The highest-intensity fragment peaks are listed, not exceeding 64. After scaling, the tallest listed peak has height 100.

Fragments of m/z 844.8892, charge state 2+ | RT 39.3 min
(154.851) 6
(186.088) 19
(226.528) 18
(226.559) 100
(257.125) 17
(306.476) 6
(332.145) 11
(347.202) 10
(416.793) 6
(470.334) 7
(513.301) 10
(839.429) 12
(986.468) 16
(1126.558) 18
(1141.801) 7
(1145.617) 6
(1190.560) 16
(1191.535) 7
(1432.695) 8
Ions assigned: y3+ +ATR 347.202, y7+ 839.429, y8+ +M[Oxidation] 986.468, y10+ +GF 1190.560, b2+ +NA 186.088, b3+ +A 257.125, y10-CH4SO+ 1126.558
ID: NAANQGFM[Oxidation]TEYVATR (strong, 90%)
Mods: oxidation on M8 | Formula: C71H109N21O25S | Cleavages seen: 6 of 14 | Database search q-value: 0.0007 | Protein: Protein kinase domain-containing protein (FOMPIDRAFT_1024553, S8E5T7)

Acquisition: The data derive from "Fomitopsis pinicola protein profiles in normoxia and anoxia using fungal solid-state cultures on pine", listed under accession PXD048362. Organism of origin: Fomitopsis pinicola. The digestion used trypsin. Mass spectrometer: Orbitrap Exploris 480.